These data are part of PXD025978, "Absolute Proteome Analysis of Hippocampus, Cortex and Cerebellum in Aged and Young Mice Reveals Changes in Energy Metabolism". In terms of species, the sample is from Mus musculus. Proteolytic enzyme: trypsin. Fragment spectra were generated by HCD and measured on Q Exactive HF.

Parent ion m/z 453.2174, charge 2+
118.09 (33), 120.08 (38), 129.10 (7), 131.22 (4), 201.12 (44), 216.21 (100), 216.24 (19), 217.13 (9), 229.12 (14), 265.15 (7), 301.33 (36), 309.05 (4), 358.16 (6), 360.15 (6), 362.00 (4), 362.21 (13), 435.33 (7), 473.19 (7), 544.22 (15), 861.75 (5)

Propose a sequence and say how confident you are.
{"DLEDAPFV": 0.99}

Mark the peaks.
118.09 y1
265.15 y2
362.21 y3
229.12 b2
358.16 b3
473.19 b4
544.22 b5
201.12 a2
120.08 Imm-F